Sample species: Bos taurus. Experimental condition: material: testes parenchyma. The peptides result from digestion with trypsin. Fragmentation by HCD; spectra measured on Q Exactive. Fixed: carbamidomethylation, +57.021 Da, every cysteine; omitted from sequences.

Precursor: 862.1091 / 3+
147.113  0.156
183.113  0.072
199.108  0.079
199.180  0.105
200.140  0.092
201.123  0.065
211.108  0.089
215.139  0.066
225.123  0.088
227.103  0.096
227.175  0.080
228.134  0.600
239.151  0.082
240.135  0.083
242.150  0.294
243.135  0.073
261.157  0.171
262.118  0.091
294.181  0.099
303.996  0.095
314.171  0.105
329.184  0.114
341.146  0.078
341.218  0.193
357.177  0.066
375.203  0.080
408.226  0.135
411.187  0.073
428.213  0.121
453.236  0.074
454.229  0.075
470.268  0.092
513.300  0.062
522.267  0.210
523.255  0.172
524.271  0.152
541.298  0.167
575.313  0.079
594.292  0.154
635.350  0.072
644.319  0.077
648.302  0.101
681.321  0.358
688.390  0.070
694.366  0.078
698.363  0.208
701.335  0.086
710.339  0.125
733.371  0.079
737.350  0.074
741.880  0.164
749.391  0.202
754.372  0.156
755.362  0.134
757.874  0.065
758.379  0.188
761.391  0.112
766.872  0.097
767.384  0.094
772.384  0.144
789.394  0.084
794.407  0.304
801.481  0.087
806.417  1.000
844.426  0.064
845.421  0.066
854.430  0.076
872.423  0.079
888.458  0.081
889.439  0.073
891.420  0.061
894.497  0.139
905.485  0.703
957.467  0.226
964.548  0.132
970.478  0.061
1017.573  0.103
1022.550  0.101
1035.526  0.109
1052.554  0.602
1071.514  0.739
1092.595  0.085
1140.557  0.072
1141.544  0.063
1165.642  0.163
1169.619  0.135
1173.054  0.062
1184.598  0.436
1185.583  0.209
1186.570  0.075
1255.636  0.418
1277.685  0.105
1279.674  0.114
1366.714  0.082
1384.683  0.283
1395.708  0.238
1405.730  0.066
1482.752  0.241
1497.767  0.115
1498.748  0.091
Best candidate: QKVEGTEPTTSFNLFVGNLNFNK
Chance of being right: 0.99
Could also be: n/a
Modifications: none
Formula: C116H178N30O37
Calculated monoisotopic mass: 2583.2969 Da
Bond coverage: 14 of 22
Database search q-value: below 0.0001
From protein: Nucleolin (NCL, E1B8K6)
Species: Bos taurus
Measured neutral mass: 2583.305 Da
Peak labels:
y7 806.42
b10 1071.51
y8 905.49
y9 1052.55
y4 522.27
y6 749.39
b14-NH3^2+ 758.38
y2 261.16
y10 1165.64
y1 147.11
b7-H2O 754.37
b7 772.38
y3 408.23
b7-NH3 755.36
b13^2+ 710.34
y11 1279.67
y9-NH3 1035.53
internal PTTSFN 648.30
b14^2+ 766.87
b13-H2O^2+ 701.34
y7-NH3 789.39
b2-NH3 240.14
b2-H2O 239.15
y8-NH3 888.46
y6^2+ 375.20
b12-H2O^2+ 644.32
y5 635.35
b11-H2O 1140.56
b14-H2O^2+ 757.87
b11-NH3 1141.54
b9 970.48